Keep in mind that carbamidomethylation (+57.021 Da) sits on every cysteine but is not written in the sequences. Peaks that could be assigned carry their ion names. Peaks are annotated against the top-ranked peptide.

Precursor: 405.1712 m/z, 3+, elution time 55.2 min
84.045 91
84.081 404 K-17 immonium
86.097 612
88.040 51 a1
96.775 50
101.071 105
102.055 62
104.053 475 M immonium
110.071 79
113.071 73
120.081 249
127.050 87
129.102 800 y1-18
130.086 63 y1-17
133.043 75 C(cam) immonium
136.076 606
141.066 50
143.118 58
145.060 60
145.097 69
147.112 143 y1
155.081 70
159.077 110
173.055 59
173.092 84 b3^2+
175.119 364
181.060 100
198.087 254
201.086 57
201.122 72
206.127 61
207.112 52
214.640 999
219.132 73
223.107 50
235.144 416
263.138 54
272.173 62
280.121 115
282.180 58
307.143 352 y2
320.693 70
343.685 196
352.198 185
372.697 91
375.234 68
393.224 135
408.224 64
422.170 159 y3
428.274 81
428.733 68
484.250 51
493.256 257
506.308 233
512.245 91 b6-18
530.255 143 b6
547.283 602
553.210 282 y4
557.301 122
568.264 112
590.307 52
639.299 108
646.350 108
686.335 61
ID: DKTGAGMMDCK, almost certain, 99%
PTMs: only the fixed ones
Matched intensity: 28%
Cleavages seen: 6 of 10
Precursor neutral mass: 1212.492 Da
Residues the ladder does not order: D1-T3, G4-G6

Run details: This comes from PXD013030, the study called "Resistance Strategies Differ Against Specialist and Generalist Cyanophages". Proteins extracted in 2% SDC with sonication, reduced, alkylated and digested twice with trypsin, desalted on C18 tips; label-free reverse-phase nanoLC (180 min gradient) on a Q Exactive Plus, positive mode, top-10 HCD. Recorded for this sample: organism: Synechococcus; treatment: cyanophage infection. Digestion enzyme: trypsin. Peptide fragmentation: HCD.